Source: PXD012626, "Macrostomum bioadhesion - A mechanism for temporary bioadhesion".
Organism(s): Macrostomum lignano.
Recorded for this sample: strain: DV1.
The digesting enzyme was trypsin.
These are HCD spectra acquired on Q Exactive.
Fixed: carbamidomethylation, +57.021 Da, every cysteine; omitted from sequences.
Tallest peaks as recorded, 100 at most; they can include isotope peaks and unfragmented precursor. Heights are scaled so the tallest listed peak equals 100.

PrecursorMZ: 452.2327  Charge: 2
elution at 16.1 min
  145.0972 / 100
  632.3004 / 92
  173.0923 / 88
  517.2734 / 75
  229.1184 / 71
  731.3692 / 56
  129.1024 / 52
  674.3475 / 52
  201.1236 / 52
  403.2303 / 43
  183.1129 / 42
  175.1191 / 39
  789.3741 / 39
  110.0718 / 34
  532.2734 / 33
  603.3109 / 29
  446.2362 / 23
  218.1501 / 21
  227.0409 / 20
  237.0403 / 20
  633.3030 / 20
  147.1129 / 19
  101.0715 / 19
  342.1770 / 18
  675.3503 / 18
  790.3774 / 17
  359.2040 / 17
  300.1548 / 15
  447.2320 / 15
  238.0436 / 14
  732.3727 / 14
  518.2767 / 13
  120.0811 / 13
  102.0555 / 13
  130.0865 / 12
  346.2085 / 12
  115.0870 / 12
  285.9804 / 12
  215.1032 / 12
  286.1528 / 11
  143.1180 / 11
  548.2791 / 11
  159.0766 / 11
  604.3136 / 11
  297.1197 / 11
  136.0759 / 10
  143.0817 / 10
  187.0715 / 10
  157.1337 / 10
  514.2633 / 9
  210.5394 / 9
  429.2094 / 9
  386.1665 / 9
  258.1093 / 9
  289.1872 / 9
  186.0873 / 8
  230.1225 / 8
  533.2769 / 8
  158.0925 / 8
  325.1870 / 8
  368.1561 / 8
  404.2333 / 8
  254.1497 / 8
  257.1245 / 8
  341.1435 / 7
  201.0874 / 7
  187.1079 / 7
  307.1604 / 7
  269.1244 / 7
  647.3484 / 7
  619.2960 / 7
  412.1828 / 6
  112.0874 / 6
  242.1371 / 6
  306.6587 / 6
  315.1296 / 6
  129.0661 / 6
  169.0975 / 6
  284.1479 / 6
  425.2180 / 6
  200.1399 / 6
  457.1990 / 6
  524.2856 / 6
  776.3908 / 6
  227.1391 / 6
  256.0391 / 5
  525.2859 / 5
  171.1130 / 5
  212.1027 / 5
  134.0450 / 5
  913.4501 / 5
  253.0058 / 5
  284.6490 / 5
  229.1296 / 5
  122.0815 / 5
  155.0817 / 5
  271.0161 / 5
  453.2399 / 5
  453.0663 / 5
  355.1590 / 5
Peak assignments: 112.0874 is R-NH3 immonium; 145.0972 is a2; 155.0817 is b2-H2O; 158.0925 is y1-NH3; 173.0923 is b2; 175.1191 is y1; 254.1497 is b3-H2O; 342.1770 is y3-NH3; 359.2040 is y3; 429.2094 is y4-NH3; 446.2362 is y4; 517.2734 is y5; 518.2767 is y5 13C; 632.3004 is y6; 633.3030 is y6 13C; 731.3692 is y7; 732.3727 is y7 13C
Leading candidate: TAVDASPSR (99%)
Elemental formula: C36H62N12O15
Precursor error: +5.6 ppm
Share of listed intensity explained: 35%
Bonds covered: 6 of 8
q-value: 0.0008
Precursor neutral mass: 902.451 Da
Order taken from the database: T1-A2, P7-S8
Probable co-eluting peptide: LDAAEGGAAK [z=2] - 147.1129 is y1; 218.1501 is y2; 229.1184 is b2; 289.1872 is y3; 300.1548 is b3; 346.2085 is y4; 403.2303 is y5; 532.2734 is y6; 603.3109 is y7; 674.3475 is y8; 789.3741 is y9